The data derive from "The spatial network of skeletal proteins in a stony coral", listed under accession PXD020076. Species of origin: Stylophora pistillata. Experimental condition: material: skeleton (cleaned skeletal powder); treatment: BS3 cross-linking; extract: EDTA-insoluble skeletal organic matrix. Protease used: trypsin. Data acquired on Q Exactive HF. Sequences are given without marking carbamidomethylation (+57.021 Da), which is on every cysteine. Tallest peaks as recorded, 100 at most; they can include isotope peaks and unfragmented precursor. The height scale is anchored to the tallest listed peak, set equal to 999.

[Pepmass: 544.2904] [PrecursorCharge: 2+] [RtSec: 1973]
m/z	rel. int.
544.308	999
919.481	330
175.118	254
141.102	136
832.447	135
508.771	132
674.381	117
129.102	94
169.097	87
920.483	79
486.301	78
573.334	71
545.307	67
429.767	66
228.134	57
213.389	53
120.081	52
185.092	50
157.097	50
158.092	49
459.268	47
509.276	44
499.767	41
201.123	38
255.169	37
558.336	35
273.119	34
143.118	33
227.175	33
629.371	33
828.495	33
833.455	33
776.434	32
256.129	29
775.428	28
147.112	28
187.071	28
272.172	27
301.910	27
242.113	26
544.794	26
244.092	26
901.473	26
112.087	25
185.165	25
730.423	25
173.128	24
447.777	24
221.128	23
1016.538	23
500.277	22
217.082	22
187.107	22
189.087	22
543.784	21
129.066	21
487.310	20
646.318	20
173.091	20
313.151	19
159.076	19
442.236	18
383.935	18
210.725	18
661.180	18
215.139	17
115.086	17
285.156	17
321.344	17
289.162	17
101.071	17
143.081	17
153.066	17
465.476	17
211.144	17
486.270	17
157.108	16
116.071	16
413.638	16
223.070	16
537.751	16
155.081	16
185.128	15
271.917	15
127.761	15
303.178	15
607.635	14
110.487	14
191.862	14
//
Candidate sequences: {"APSGTTSPLTR": "99%"}
Elemental formula: C45H78N14O17
Calculated monoisotopic mass: 1086.5669 Da
Precursor error: -0.6 ppm
Measured neutral mass: 1086.566 Da
Fragment assignments: 112.09 is imm R-NH3, 141.10 is a(2), 157.10 is PS-CO internal, 157.11 is y(1)-H2O, 158.09 is y(1)-NH3, 159.08 is GT internal, 169.10 is b(2), 175.12 is y(1), 185.09 is PS internal, 189.09 is TS internal, 211.14 is PL internal, 215.14 is LT internal, 228.13 is a(3), 242.11 is PSG internal, 256.13 is b(3), 285.16 is a(4), 313.15 is b(4), 486.30 is y(4), 499.77 is y(10)-H2O++, 508.77 is y(10)++, 509.28 is y(10)++ iso1, 573.33 is y(5), 674.38 is y(6), 775.43 is y(7), 832.45 is y(8), 833.46 is y(8) iso1, 901.47 is y(9)-H2O, 919.48 is y(9), 920.48 is y(9) iso1, 1016.54 is y(10)